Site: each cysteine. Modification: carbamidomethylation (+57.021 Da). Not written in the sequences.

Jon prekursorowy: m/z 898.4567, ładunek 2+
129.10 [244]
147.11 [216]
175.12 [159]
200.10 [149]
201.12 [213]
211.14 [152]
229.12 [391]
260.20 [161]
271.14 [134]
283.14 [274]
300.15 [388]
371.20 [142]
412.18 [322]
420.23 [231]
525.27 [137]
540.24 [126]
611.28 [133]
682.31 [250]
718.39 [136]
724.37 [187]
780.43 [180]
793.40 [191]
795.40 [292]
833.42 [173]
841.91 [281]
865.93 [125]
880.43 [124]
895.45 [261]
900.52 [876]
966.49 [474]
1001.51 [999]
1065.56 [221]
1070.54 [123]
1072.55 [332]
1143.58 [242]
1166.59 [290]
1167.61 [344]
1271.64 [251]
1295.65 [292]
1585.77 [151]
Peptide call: LPGQEGAAAPGEAGAVCLK (prob. 99%)
Mods: only the fixed ones; Theoretical neutral mass: 1794.8934 Da; Precursor error: +3.0 ppm; Matched intensity: 48%; Source protein: G protein-regulated inducer of neurite outgrowth 1 (GPRIN1, Q7Z2K8); Position in protein: 642-660; Protein's organism: Homo sapiens; Observed mass: 1794.899 Da; Residues whose order the peaks leave open: G3-E5, G6-A7, P10-E12, A13-V16
Matched peaks:
129.10	y1-18
147.11	y1
200.10	internal-GAA
211.14	b2
260.20	y2
271.14	internal-GAAA
283.14	internal-PGQ
412.18	internal-PGQE
420.23	y3
525.27	b5
540.24	internal-PGQEGA
718.39	y7
724.37	b8
795.40	b9
841.91	y18^2
1001.51	y10
1072.55	y11
1143.58	y12
1271.64	y14
1585.77	y17
Probable second peptide in the scan: VEAAQETVADYQQTIK, charge 2, m/z 897.45; its peaks: b2 229.12, b3 300.15, b4 371.20, y7 895.45, y8 966.49, y9 1065.56, y11 1295.65

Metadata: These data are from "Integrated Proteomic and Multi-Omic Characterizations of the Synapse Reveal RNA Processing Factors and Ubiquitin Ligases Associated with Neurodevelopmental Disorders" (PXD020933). Species in the dataset: Homo sapiens and Mus musculus. Peptides were produced with trypsin as the protease. Run on Q Exactive, fragmented with HCD.